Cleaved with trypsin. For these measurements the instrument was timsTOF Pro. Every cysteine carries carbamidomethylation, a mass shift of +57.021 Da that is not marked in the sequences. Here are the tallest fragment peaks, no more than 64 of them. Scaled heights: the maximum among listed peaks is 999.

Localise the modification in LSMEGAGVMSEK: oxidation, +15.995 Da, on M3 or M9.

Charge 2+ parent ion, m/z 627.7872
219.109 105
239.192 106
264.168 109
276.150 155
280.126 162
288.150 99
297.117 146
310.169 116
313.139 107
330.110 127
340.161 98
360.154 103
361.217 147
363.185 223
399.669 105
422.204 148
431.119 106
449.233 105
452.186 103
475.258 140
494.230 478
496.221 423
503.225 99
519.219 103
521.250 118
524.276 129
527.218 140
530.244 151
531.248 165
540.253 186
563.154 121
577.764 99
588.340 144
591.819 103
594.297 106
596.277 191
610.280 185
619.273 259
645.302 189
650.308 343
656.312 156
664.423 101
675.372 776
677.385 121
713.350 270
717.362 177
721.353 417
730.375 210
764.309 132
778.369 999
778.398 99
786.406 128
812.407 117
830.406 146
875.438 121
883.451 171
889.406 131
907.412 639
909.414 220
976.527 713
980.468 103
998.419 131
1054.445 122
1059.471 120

Modification site M3, peptide LSM[+15.9949]EGAGVMSEK. It is M3, and not M9, that fits y4 at 494.230, y8 at 778.369 and y9 at 907.412.

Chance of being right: 99%
Fragment assignments: y8 at 778.37, y9 at 907.41, y4 at 494.23, y7 at 721.35, y6 at 650.31, precursor-NH3^2 at 619.27, y3 at 363.19, y2 at 276.15, y9-H2O at 889.41, y10 at 1054.45, y10-NH3^2 at 519.22